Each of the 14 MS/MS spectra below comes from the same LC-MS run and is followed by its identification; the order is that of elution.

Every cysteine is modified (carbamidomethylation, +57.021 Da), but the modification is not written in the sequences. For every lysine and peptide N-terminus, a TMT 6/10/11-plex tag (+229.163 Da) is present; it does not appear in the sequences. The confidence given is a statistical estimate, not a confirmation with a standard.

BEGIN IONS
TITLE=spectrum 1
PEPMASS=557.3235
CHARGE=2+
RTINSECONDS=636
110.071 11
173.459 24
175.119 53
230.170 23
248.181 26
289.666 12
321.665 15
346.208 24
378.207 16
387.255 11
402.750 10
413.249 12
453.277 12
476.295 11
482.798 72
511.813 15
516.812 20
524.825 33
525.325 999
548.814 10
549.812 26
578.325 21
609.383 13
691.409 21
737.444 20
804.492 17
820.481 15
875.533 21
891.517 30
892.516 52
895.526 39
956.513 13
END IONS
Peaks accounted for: 175.119 y1 +R | 609.383 y5 | 737.444 y6 +Q | 378.207 b4^2+ | 578.325 b3-CH4SO | 691.409 b4-CH4SO | 804.492 b5-CH4SO | 875.533 b6-CH4SO | 525.325 prec-CH4SO^2+ | 548.814 prec-NH3^2+ | 110.071 imm. H | 230.170 tag ion
Call: M(ox)QHLIAR
Conf.: good
Other candidates: none found
Calculated mass: 1112.6327 Da
Intensity explained: 72%
Backbone bonds with an ion: 4 of 6
Neutral mass: 1112.632 Da

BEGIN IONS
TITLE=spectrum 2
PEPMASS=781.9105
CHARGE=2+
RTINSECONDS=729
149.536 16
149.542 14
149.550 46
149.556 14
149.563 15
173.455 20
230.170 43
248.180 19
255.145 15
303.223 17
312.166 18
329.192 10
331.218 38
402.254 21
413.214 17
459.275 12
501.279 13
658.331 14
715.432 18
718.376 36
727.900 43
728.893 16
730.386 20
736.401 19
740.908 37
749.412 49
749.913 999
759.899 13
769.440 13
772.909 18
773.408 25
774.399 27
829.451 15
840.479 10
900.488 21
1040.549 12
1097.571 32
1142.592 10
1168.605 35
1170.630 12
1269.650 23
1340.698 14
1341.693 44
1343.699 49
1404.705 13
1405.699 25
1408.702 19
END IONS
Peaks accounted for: 329.192 y3 +GPR | 501.279 y5 +AT | 730.386 y8 +AGT | 829.451 y9 +V | 900.488 y10 +A | 331.218 b1 +T | 402.254 b2 +A | 459.275 b3 +G | 255.145 y2-NH3 | 312.166 y3-NH3 | 413.214 y4-NH3 | 1040.549 y12-CH4SO | 1097.571 y13-CH4SO | 1168.605 y14-CH4SO | 769.440 b7-CH4SO | 840.479 b8-CH4SO | 1170.630 b12-CH4SO | 303.223 a1 | 749.913 prec-CH4SO^2+ | 772.909 prec-H2O^2+ | 230.170 tag ion | 773.408 prec-H2O^2+ M+1
Call: TAGGM(ox)AVAGTATGPR
Conf.: good
Other candidates: none found
Calculated mass: 1561.8085 Da
Intensity explained: 70%
Backbone bonds with an ion: 8 of 14
Neutral mass: 1561.806 Da

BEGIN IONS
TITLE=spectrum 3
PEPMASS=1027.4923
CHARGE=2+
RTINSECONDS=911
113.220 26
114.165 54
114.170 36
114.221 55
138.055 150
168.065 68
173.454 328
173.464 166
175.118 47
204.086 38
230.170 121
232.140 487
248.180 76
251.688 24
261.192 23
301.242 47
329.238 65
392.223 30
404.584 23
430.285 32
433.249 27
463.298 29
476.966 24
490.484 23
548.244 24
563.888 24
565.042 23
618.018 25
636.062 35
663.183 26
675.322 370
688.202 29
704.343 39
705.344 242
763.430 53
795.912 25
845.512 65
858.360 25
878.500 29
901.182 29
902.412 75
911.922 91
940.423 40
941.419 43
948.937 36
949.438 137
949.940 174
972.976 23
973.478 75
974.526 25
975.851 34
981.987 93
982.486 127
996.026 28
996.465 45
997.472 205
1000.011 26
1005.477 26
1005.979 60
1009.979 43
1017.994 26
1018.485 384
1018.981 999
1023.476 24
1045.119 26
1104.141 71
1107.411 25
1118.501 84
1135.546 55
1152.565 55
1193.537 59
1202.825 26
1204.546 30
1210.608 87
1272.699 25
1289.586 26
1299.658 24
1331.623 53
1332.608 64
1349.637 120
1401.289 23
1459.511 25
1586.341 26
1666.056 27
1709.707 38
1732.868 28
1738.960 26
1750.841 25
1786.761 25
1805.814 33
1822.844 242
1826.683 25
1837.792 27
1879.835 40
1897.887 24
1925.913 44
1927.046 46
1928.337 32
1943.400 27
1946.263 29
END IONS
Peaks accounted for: 175.118 y1 +R | 232.140 y2 +G | 902.412 y8 | 1349.637 y12 | 675.322 y12^2+ | 329.238 b1 +V | 430.285 b2 +T | 705.344 b4 +CD | 996.465 b7 +GAY | 1152.565 b8 +R | 1822.844 b14 | 911.922 b14^2+ | 1204.546 y10-NH3 | 1331.623 y12-H2O | 1332.608 y12-NH3 | 1135.546 b8-NH3 | 1805.814 b14-NH3 | 301.242 a1 | 1018.485 prec-H2O^2+ | 1018.981 prec-NH3^2+ | 230.170 tag ion
Call: VTCDGAYRPVCAQDGR
Conf.: good
Other candidates: none found
Calculated mass: 2052.9672 Da
Intensity explained: 48%
Backbone bonds with an ion: 7 of 15
Neutral mass: 2052.970 Da

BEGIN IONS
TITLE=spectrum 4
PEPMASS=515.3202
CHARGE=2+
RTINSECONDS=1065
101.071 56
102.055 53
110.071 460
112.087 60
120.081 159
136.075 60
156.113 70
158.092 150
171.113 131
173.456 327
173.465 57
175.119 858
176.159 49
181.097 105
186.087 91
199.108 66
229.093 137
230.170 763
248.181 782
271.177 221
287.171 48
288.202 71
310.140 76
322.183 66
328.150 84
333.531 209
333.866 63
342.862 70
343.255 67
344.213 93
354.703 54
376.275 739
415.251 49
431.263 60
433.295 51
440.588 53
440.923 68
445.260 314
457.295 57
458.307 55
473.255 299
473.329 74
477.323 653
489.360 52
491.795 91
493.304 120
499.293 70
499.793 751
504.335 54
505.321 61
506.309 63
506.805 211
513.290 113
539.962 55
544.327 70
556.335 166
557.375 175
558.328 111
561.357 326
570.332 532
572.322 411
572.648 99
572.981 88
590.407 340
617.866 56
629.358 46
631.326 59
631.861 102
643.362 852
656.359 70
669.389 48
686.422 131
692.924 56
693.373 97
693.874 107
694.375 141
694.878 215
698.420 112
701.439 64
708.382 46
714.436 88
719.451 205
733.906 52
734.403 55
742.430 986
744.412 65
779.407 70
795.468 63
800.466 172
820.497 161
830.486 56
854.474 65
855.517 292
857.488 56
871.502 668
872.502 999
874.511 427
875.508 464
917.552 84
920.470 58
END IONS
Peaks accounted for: 175.119 y1 +R | 288.202 y2 +L | 458.307 y4 +AV | 557.375 y5 +V | 686.422 y6 +E | 344.213 b1 +N | 473.255 b2 +E | 572.322 b3 +V | 643.362 b4 +A | 742.430 b5 +V | 855.517 b6 +L | 158.092 y1-NH3 | 271.177 y2-NH3 | 669.389 y6-NH3 | 445.260 a2 | 544.327 a3 | 714.436 a5 | 506.309 prec-H2O^2+ | 506.805 prec-NH3^2+ | 102.055 imm. E | 112.087 imm. R-NH3 | 230.170 tag ion
Call: NEVAVLR
Conf.: good
Other candidates: none found
Calculated mass: 1028.6181 Da
Intensity explained: 32%
Backbone bonds with an ion: 6 of 6
Neutral mass: 1028.626 Da

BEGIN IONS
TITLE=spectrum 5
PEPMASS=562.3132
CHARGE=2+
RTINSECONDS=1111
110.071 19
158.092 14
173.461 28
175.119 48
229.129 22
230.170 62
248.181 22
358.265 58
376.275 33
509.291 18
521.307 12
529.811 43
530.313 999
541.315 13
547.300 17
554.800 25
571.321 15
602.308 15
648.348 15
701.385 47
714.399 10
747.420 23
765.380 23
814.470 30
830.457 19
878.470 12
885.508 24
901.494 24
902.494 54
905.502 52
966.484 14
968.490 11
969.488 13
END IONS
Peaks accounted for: 175.119 y1 +R | 547.300 y5 | 648.348 y6 +T | 747.420 y7 +V | 765.380 b5 | 878.470 b6 +I | 158.092 y1-NH3 | 229.129 y2-NH3 | 701.385 b5-CH4SO | 814.470 b6-CH4SO | 885.508 b7-CH4SO | 530.313 prec-CH4SO^2+ | 230.170 tag ion
Call: M(ox)VTMGIAR
Conf.: good
Other candidates: none found
Calculated mass: 1122.6092 Da
Intensity explained: 73%
Backbone bonds with an ion: 6 of 7
Neutral mass: 1122.612 Da

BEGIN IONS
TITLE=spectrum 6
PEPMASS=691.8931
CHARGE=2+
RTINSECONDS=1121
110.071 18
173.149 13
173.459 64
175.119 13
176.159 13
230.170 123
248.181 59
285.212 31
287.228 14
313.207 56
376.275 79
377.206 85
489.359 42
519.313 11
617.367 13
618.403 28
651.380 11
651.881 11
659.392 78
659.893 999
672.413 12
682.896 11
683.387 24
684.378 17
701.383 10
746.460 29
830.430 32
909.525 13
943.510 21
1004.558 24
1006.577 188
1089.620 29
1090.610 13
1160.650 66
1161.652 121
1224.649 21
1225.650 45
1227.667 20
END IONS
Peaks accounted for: 376.275 y1 +K | 489.359 y2 +I | 618.403 y3 +E | 746.460 y4 +Q | 909.525 y5 +Y | 1006.577 y6 +P | 377.206 b1 +M(ox) | 701.383 b4-CH4SO | 830.430 b5-CH4SO | 943.510 b6-CH4SO | 659.893 prec-CH4SO^2+ | 230.170 tag ion
Call: M(ox)PYQEIK
Conf.: firm
Other candidates: none found
Calculated mass: 1381.7681 Da
Intensity explained: 67%
Backbone bonds with an ion: 6 of 6
Neutral mass: 1381.772 Da

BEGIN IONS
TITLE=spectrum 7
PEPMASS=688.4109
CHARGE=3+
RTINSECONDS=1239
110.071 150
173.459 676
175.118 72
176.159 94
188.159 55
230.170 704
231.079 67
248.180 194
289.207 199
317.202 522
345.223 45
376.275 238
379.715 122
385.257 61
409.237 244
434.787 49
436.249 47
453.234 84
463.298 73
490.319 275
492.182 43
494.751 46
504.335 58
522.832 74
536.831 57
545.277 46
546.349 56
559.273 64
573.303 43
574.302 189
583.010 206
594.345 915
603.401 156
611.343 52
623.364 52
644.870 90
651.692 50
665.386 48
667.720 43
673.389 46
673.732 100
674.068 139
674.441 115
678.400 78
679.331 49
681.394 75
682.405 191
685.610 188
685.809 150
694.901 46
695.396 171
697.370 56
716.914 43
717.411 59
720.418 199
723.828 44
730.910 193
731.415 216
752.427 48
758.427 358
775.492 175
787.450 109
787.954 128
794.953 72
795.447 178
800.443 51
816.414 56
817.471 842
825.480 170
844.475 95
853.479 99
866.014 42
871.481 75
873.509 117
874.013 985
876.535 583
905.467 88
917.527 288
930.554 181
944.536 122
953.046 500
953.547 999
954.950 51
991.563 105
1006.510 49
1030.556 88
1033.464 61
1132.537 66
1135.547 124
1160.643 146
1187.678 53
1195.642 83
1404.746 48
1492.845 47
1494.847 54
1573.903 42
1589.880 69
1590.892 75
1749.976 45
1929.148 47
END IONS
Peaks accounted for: 376.275 y1 +K | 490.319 y2 +N | 603.401 y3 +I | 674.441 y4 +A | 775.492 y5 +T | 876.535 y6 +T | 991.563 y7 +D | 1195.642 y9 +GF | 825.480 y11^2+ +PK | 874.013 y12^2+ +P | 583.010 y12^3+ | 317.202 b1 +S | 434.787 b4^2+ +PPK | 463.298 b5^2+ +G | 536.831 b6^2+ +F | 1187.678 b7 +D | 594.345 b7^2+ | 644.870 b8^2+ +T | 695.396 b9^2+ +T | 730.910 b10^2+ +A | 1573.903 b11 +I | 787.450 b11^2+ | 844.475 b12^2+ +N | 289.207 a1 | 682.405 prec-H2O^3+ | 230.170 tag ion | 731.415 b10^2+ M+1 | 787.954 b11^2+ M+1
Call: SPPKGFDTTAINK
Conf.: firm
Other candidates: none found
Calculated mass: 2062.2031 Da
Intensity explained: 43%
Backbone bonds with an ion: 11 of 12
Neutral mass: 2062.211 Da

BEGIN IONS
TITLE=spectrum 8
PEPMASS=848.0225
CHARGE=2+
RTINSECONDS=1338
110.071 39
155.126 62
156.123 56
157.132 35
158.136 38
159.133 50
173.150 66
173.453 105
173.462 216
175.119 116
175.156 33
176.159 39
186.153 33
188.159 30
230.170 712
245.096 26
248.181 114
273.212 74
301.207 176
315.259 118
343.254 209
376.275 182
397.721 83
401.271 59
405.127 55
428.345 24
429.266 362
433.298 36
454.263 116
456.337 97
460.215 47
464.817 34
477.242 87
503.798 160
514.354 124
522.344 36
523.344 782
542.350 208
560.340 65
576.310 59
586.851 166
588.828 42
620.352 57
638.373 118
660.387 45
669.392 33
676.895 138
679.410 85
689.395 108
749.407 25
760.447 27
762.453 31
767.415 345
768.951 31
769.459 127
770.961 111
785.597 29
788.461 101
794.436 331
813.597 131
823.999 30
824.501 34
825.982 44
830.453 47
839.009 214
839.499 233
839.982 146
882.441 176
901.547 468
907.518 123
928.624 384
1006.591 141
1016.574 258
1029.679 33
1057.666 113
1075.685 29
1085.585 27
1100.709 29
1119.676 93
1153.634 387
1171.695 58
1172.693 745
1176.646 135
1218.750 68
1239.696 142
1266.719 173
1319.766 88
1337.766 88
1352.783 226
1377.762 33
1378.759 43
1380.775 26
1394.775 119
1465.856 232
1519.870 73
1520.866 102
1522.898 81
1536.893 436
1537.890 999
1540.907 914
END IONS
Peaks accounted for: 376.275 y1 +K | 523.344 y2 +F | 638.373 y3 +D | 767.415 y4 +E | 882.441 y5 +D | 1239.696 y6 +K | 620.352 y6^2+ | 1352.783 y7 +I | 676.895 y7^2+ | 343.254 b1 +I | 456.337 b2 +I | 813.597 b3 +K | 928.624 b4 +D | 464.817 b4^2+ | 1057.666 b5 +E | 1172.693 b6 +D | 586.851 b6^2+ | 1319.766 b7 +F | 660.387 b7^2+ | 749.407 y4-H2O | 315.259 a1 | 428.345 a2 | 785.597 a3 | 839.009 prec-H2O^2+ | 839.499 prec-NH3^2+ | 230.170 tag ion
Call: IIKDEDFK
Conf.: firm
Other candidates: none found
Calculated mass: 1694.0223 Da
Intensity explained: 37%
Backbone bonds with an ion: 7 of 7
Neutral mass: 1694.030 Da

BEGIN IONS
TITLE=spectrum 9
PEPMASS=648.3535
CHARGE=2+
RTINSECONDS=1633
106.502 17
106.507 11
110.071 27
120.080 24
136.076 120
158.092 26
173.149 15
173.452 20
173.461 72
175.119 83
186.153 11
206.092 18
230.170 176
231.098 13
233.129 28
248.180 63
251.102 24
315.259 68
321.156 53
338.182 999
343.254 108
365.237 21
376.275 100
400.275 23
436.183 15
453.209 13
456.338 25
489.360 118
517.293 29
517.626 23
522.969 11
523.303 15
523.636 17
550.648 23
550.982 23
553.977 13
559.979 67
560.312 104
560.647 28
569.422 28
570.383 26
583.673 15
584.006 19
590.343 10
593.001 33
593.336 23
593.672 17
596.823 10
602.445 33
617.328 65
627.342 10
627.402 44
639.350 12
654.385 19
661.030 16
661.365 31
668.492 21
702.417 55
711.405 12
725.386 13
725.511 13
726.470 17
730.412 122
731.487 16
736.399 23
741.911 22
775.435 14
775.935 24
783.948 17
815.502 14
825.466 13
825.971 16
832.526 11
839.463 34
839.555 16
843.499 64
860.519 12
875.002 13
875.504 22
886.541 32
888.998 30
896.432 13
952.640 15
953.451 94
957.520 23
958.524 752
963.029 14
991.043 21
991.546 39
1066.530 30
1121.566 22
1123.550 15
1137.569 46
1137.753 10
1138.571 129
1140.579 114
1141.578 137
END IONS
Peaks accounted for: 175.119 y1 +R | 338.182 y2 +Y | 453.209 y3 +D | 736.399 y6 +GLL | 896.432 y7 +C | 953.451 y8 +G | 343.254 b1 +L | 400.275 b2 +G | 560.312 b3 +C | 617.328 b4 +G | 730.412 b5 +L | 843.499 b6 +L | 958.524 b7 +D | 158.092 y1-NH3 | 321.156 y2-NH3 | 436.183 y3-NH3 | 661.365 y5-H2O | 315.259 a1 | 702.417 a5 | 815.502 a6 | 639.350 prec-H2O^2+ | 136.076 imm. Y | 230.170 tag ion
Call: LGCGLLDYR
Conf.: firm
Other candidates: none found
Calculated mass: 1294.6906 Da
Intensity explained: 59%
Backbone bonds with an ion: 8 of 8
Neutral mass: 1294.692 Da
Likely co-fragmented peptide: IIIVGPPK, charge 2, m/z 647.95; its peaks: 376.275 y1 | 456.338 b2 | 569.422 b3 | 570.383 y3 | 627.402 y4 | 668.492 b4 | 725.511 b5 | 726.470 y5 | 839.555 y6 | 952.640 y7

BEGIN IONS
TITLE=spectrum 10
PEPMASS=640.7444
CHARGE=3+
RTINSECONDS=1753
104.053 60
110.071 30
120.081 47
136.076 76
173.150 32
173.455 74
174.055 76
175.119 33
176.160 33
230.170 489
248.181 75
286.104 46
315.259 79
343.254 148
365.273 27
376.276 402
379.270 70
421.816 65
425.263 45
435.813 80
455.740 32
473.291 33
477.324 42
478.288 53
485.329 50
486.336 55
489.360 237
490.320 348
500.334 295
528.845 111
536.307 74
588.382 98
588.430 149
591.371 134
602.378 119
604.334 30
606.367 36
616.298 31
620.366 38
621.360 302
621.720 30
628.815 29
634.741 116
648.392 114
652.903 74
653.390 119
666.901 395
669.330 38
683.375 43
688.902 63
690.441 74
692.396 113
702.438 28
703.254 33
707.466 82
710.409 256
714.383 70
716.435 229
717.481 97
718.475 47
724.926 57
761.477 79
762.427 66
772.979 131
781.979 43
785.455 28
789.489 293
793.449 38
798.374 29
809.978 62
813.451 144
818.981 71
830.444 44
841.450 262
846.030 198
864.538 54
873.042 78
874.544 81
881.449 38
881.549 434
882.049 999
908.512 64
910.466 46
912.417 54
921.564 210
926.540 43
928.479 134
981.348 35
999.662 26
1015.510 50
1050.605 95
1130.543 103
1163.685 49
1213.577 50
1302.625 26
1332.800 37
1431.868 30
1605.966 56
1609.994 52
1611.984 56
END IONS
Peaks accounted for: 376.276 y1 +K | 489.360 y2 +L | 588.430 y3 +V | 864.538 y5 +FE | 921.564 y6 +G | 1050.605 y7 +E | 1163.685 y8 +I | 789.489 y10^2+ +GK | 343.254 b1 +I | 379.270 b3^2+ +GK | 435.813 b4^2+ +I | 999.662 b5 +E | 500.334 b5^2+ | 528.845 b6^2+ +G | 602.378 b7^2+ +F | 1332.800 b8 +E | 666.901 b8^2+ | 1431.868 b9 +V | 716.435 b9^2+ | 772.979 b10^2+ +L | 315.259 a1 | 634.741 prec-H2O^3+ | 120.081 imm. F | 230.170 tag ion
Call: IGKIEGFEVLK
Conf.: firm
Other candidates: none found
Calculated mass: 1919.2064 Da
Intensity explained: 36%
Backbone bonds with an ion: 9 of 10
Neutral mass: 1919.211 Da

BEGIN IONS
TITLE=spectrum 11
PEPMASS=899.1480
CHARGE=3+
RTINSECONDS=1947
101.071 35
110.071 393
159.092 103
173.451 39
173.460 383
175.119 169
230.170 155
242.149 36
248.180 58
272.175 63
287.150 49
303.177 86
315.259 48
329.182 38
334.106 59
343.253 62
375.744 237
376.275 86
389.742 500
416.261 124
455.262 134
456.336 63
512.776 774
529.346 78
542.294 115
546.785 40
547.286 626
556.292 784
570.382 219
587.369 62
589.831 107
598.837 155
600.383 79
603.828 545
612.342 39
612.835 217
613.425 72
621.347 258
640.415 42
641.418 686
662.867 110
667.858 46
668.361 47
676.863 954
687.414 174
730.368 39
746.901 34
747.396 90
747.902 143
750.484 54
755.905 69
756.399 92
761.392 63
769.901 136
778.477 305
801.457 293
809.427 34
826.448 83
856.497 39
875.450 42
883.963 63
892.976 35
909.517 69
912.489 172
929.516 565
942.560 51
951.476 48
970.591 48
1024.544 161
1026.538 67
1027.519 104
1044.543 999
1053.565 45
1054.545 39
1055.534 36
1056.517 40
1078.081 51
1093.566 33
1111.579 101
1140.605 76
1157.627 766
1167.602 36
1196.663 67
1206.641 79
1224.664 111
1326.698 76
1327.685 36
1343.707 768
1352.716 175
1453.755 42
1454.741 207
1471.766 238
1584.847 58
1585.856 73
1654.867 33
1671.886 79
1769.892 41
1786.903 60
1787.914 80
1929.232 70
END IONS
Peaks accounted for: 175.119 y1 +R | 303.177 y2 +Q | 416.261 y3 +L | 529.346 y4 +L | 600.383 y5 +A | 687.414 y6 +S | 801.457 y7 +N | 929.516 y8 +Q | 1044.543 y9 +D | 1157.627 y10 +I | 1343.707 y11 +W | 1471.766 y12 +Q | 1584.847 y13 +L | 1671.886 y14 +S | 1786.903 y15 +D | 343.253 b1 +I | 456.336 b2 +L | 570.382 b3 +N | 641.418 b4 +A | 778.477 b5 +H | 389.742 b5^2+ | 909.517 b6 +M | 455.262 b6^2+ | 1024.544 b7 +D | 512.776 b7^2+ | 1111.579 b8 +S | 556.292 b8^2+ | 1224.664 b9 +L | 612.835 b9^2+ | 1352.716 b10 +Q | 676.863 b10^2+ | 769.901 b11^2+ +W | 826.448 b12^2+ +I | 883.963 b13^2+ +D | 912.489 y8-NH3 | 1026.538 y9-H2O | 1027.519 y9-NH3 | 1453.755 y12-H2O | 1454.741 y12-NH3 | 1654.867 y14-NH3 | 1769.892 y15-NH3 | 1093.566 b8-H2O | 547.286 b8-H2O^2+ | 1206.641 b9-H2O | 603.828 b9-H2O^2+ | 667.858 b10-H2O^2+ | 761.392 b11-NH3^2+ | 875.450 b13-NH3^2+ | 315.259 a1 | 613.425 a4 | 750.484 a5 | 1196.663 a9 | 242.149 internal LQ | 329.182 internal SLQ | 334.106 internal MDS | 101.071 imm. Q | 110.071 imm. H | 159.092 imm. W | 230.170 tag ion | 668.361 b10-H2O^2+ M+1 | 1585.856 y13 M+1 | 1787.914 y15 M+1
Call: ILNAHMDSLQWIDQNSALLQR
Conf.: firm
Other candidates: none found
Calculated mass: 2694.4115 Da
Intensity explained: 81%
Backbone bonds with an ion: 20 of 20
Neutral mass: 2694.422 Da

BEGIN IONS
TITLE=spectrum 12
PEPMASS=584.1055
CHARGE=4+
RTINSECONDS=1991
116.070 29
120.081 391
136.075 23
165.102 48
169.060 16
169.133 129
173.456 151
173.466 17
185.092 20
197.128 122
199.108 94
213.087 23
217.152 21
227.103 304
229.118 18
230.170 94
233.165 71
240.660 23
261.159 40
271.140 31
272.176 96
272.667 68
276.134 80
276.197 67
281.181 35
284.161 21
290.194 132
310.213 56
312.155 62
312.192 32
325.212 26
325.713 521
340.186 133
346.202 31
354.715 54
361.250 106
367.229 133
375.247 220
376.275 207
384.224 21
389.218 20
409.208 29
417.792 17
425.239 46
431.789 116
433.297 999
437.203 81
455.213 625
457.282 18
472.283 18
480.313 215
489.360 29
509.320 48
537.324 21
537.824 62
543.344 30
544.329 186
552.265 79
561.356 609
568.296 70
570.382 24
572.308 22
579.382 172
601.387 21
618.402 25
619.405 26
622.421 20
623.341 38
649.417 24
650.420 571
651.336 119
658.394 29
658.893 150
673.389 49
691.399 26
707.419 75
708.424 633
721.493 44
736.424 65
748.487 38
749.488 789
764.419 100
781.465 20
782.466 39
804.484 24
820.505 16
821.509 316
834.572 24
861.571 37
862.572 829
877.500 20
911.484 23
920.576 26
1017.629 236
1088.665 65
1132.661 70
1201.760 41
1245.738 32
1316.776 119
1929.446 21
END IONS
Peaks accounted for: 376.275 y1 +K | 433.297 y2 +G | 217.152 y2^2+ | 561.356 y3 +Q | 281.181 y3^2+ | 708.424 y4 +F | 354.715 y4^2+ | 821.509 y5 +L | 920.576 y6 +V | 1017.629 y7 +P | 509.320 y7^2+ | 1132.661 y8 +D | 1245.738 y9 +I | 736.424 y11^2+ +PE | 367.229 b1 +H | 480.313 b2 +I | 240.660 b2^2+ | 579.382 b3 +V | 290.194 b3^2+ | 650.420 b4 +A | 325.713 b4^2+ | 749.488 b5 +V | 375.247 b5^2+ | 862.572 b6 +L | 431.789 b6^2+ | 1088.665 b8 +PE | 1201.760 b9 +I | 1316.776 b10 +D | 658.893 b10^2+ | 707.419 b11^2+ +P | 543.344 y3-H2O | 544.329 y3-NH3 | 272.667 y3-NH3^2+ | 691.399 y4-NH3 | 346.202 y4-NH3^2+ | 804.484 y5-NH3 | 622.421 a4 | 721.493 a5 | 834.572 a6 | 169.133 internal PV-CO | 185.092 internal DP-CO | 197.128 internal PV | 199.108 internal PE-CO | 213.087 internal DP | 227.103 internal PE | 229.118 internal ID | 233.165 internal LF-CO | 261.159 internal LF | 276.134 internal FQ | 310.213 internal VLP | 312.155 internal DPV | 340.186 internal LPE | 389.218 internal LFQ | 425.239 internal IDPV | 455.213 internal PEID | 457.282 internal PVLF | 552.265 internal PEIDP | 651.336 internal PEIDPV | 120.081 imm. F | 230.170 tag ion
Call: HIVAVLPEIDPVLFQGK
Conf.: firm
Other candidates: none found
Calculated mass: 2332.3924 Da
Intensity explained: 87%
Backbone bonds with an ion: 15 of 16
Neutral mass: 2332.393 Da

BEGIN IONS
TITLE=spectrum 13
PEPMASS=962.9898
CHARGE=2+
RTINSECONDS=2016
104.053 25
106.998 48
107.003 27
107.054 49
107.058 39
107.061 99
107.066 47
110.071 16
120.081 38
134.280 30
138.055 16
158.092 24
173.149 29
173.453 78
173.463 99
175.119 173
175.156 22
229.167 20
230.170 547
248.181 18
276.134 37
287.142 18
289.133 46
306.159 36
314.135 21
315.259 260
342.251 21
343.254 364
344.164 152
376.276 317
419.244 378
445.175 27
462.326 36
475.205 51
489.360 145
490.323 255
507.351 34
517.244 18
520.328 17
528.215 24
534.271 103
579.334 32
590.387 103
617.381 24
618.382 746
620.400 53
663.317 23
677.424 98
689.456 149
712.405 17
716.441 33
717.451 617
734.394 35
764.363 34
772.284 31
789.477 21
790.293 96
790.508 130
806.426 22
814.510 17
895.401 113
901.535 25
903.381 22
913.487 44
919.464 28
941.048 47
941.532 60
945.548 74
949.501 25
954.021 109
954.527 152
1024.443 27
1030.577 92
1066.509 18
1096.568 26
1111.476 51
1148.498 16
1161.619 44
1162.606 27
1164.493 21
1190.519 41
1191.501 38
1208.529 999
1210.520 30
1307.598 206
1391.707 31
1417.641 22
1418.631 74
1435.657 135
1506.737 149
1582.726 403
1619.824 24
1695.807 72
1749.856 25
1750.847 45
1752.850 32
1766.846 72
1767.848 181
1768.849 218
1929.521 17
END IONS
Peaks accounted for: 175.119 y1 +R | 306.159 y2 +M | 419.244 y3 +I | 534.271 y4 +D | 663.317 y5 +E | 764.363 y6 +T | 895.401 y7 +M | 1024.443 y8 +E | 1111.476 y9 +S | 1208.529 y10 +P | 1307.598 y11 +V | 1435.657 y12 +Q | 1582.726 y13 +F | 343.254 b1 +I | 490.323 b2 +F | 618.382 b3 +Q | 717.451 b4 +V | 814.510 b5 +P | 901.535 b6 +S | 1030.577 b7 +E | 1161.619 b8 +M | 1391.707 b10 +TE | 1506.737 b11 +D | 1619.824 b12 +I | 1750.847 b13 +M | 158.092 y1-NH3 | 289.133 y2-NH3 | 517.244 y4-NH3 | 1190.519 y10-H2O | 1191.501 y10-NH3 | 1417.641 y12-H2O | 1418.631 y12-NH3 | 315.259 a1 | 462.326 a2 | 590.387 a3 | 689.456 a4 | 276.134 internal FQ | 314.135 internal PSE | 445.175 internal PSEM | 104.053 imm. M | 120.081 imm. F | 230.170 tag ion
Call: IFQVPSEMTEDIMR
Conf.: firm
Other candidates: none found
Calculated mass: 1923.9637 Da
Intensity explained: 66%
Backbone bonds with an ion: 13 of 13
Neutral mass: 1923.965 Da

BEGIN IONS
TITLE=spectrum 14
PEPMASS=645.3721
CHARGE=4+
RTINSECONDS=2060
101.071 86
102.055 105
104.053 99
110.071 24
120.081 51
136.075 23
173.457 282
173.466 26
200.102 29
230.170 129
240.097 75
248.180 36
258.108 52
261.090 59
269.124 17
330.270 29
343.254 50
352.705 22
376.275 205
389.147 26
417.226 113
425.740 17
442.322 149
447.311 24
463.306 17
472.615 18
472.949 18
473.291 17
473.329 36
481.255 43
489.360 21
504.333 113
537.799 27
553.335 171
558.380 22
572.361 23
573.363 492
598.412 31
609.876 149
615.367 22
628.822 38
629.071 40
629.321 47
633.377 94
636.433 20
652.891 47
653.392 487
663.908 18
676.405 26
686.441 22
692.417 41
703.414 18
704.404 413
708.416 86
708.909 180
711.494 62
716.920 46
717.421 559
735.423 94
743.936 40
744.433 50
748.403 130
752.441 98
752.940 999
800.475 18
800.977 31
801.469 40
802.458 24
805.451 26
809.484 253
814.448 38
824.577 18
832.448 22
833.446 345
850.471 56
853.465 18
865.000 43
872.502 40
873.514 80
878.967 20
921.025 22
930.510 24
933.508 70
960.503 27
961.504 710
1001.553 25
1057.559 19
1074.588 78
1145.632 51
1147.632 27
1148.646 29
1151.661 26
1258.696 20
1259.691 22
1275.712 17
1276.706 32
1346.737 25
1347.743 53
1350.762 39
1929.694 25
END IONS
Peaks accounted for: 376.275 y1 +K | 504.333 y2 +Q | 633.377 y3 +E | 748.403 y4 +D | 553.335 y5^2+ +K | 609.876 y6^2+ +L | 653.392 y7^2+ +S | 717.421 y8^2+ +Q | 752.940 y9^2+ +A | 809.484 y10^2+ +I | 873.514 y11^2+ +Q | 343.254 b1 +L | 442.322 b2 +V | 573.363 b3 +M | 704.404 b4 +M | 833.446 b5 +E | 961.504 b6 +Q | 1074.588 b7 +I | 1145.632 b8 +A | 615.367 y3-H2O | 708.416 y8-H2O^2+ | 708.909 y8-NH3^2+ | 743.936 y9-H2O^2+ | 744.433 y9-NH3^2+ | 800.475 y10-H2O^2+ | 865.000 y11-NH3^2+ | 1057.559 b7-NH3 | 676.405 a4 | 805.451 a5 | 933.508 a6 | 200.102 internal AQ | 240.097 internal EQ-H2O | 258.108 internal EQ | 261.090 internal ME | 389.147 internal MEQ | 473.291 internal KD | 558.380 internal SLK | 686.441 internal QSLK | 101.071 imm. Q | 102.055 imm. E | 104.053 imm. M | 230.170 tag ion | 800.977 y10-H2O^2+ M+1
Call: LVMMEQIAQSLKDEQK
Conf.: firm
Other candidates: none found
Calculated mass: 2577.4479 Da
Intensity explained: 76%
Backbone bonds with an ion: 15 of 15
Neutral mass: 2577.459 Da

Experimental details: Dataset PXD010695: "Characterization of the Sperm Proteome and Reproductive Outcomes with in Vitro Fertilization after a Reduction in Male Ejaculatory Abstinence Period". The sample comes from Homo sapiens. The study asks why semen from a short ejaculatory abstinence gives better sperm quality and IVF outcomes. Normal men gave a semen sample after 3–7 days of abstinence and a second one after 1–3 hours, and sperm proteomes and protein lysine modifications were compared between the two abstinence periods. Recorded for this sample: material: sperm from semen; clinical group: normal. The proteins were cleaved with trypsin. The instrument was Orbitrap Fusion, and the fragmentation method was HCD.